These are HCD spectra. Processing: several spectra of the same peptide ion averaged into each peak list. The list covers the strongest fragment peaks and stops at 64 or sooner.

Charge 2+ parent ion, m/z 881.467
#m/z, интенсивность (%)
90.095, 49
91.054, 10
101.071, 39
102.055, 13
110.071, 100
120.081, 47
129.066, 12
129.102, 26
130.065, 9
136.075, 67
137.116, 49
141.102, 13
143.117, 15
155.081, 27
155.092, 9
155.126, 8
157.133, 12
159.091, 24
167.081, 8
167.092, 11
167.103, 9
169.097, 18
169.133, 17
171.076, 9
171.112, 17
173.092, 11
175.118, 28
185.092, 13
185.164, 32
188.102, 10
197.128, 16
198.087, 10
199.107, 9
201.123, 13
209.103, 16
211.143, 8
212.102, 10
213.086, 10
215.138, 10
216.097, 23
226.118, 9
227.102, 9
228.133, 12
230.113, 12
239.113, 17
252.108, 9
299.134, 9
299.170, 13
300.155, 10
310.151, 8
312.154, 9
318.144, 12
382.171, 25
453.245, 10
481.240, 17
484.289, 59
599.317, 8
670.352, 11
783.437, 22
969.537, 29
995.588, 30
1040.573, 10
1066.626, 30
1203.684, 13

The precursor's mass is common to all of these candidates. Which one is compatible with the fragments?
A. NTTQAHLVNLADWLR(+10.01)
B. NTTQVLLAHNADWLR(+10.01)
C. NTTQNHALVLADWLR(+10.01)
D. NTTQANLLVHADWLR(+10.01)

C, peptide NTTQNHALVLADWLR(+10.01). Ion matches (b and y): 5 for A, 4 for B, 8 for C and 4 for D.

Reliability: very high
Matched peaks: Imm-Q 101.071; Imm-H 110.071; Imm-W 159.091; a2 188.102; b2-H2O 198.087; b2 216.097; b3-H2O 299.134; LAD internal 300.155; b9-H2O(2+) 481.240; y3 484.289; y4 599.317; y5 670.352; y6 783.437; y8 995.588; y9 1066.626; y10 1203.684